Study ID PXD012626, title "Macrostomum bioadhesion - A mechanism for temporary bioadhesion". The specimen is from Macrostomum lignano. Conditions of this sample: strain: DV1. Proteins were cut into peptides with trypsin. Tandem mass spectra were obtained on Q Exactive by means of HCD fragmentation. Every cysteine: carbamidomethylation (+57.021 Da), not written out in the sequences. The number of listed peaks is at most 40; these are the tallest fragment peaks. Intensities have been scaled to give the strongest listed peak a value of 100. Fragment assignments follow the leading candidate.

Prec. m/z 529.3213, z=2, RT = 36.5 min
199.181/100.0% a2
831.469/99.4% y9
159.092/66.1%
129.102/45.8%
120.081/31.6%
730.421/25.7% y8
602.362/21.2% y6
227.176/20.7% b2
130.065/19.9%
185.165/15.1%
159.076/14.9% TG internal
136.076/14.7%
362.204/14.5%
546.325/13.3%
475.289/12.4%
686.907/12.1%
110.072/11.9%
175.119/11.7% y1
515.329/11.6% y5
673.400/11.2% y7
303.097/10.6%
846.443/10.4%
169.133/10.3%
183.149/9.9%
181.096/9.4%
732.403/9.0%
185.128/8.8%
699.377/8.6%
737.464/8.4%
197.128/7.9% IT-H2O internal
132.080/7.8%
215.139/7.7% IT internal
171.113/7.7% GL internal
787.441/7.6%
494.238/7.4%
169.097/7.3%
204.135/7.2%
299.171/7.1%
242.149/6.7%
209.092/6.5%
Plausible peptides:
#1 LITGASGLLGR (high)
Modified residues: none
Monoisotopic mass: 1056.6291 Da
Mass error: -1.0 ppm
Explained intensity: 46%
Measured neutral mass: 1056.628 Da
Cleavage: one end was not made by the enzyme
Order not shown by the fragments: G7-G10